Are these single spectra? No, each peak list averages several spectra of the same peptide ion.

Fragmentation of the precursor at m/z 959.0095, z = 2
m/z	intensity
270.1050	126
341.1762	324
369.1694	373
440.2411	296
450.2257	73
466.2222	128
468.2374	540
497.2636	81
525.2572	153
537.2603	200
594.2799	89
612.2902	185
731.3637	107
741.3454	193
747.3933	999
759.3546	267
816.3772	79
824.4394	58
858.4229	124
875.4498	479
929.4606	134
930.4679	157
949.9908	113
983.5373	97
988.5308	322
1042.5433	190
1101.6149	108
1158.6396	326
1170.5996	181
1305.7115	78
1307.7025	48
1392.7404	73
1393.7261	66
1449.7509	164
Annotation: 466.2222 y4; 537.2603 y5 +A; 747.3933 y7 +PL; 875.4498 y8 +Q; 988.5308 y9 +L; 1101.6149 y10 +L; 1158.6396 y11 +G; 1305.7115 y12 +F; 1392.7404 y13 +S; 1449.7509 y14 +G; 824.4394 y16 2+ +VV; 270.1050 b3 +GPD; 369.1694 b4 +V; 468.2374 b5 +V; 525.2572 b6 +G; 612.2902 b7 +S; 759.3546 b8 +F; 816.3772 b9 +G; 929.4606 b10 +L; 1042.5433 b11 +L; 1170.5996 b12 +Q; 858.4229 y8-NH3; 450.2257 b5-H2O; 594.2799 b7-H2O; 741.3454 b8-H2O; 341.1762 a4; 440.2411 a5; 497.2636 a6; 731.3637 a8; 949.9908 parent-H2O 2+; 930.4679 b10 13C; 1393.7261 y13 13C
Proposed sequence: GPDVVGSFGLLQPLADGFK, 99%
Chemical formula: C89H137N21O26 | Explained intensity: 98% | Bond coverage: 12 of 18

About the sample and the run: The sample comes from Zea mays. Fragmentation = CID.